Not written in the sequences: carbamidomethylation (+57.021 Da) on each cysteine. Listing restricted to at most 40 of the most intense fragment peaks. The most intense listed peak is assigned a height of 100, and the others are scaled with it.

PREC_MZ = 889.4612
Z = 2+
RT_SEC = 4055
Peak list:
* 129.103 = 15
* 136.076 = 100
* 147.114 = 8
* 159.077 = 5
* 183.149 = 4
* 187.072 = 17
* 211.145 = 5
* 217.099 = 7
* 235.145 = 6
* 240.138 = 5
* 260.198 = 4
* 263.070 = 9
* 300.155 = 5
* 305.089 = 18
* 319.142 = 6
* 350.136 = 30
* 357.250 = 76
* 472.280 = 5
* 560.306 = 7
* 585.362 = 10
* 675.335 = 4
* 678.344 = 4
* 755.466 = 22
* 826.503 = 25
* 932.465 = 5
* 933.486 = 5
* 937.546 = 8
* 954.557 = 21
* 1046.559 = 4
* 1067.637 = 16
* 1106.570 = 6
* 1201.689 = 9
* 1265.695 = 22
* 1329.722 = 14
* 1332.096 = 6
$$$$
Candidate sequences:
* GEYVDM[+15.9949]IQAGILDPLK [firm, 99%]
Modifications: oxidation on M6; Formula: C79H128N18O26S; Bonds covered: 12 of 15; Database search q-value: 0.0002; From protein: Heat shock protein 60 (SMACR_02337, A0A8S8ZTK5); Location: 511-526; Organism: Sordaria macrospora; Observed mass: 1776.908 Da
What each peak is: 129.10 -> y1-H2O, 136.08 -> immonium Y, 147.11 -> y1, 159.08 -> a2, 183.15 -> int PL-CO, 187.07 -> b2, 211.15 -> int PL, 260.20 -> y2, 263.07 -> int DM[+15.9949], 350.14 -> b3, 357.25 -> y3, 472.28 -> y4, 585.36 -> y5, 755.47 -> y7, 826.50 -> y8, 937.55 -> y9-NH3, 954.56 -> y9, 1067.64 -> y10, 1329.72 -> y12

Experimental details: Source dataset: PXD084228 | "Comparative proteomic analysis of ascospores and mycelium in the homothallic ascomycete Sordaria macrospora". Sample source (organism): Sordaria macrospora. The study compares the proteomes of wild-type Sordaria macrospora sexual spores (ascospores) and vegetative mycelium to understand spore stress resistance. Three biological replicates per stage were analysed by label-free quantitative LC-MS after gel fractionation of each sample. Sample conditions: genotype: wild type; medium: SWG medium. Digested with trypsin. Fragment spectra were generated by HCD and measured on Q Exactive HF.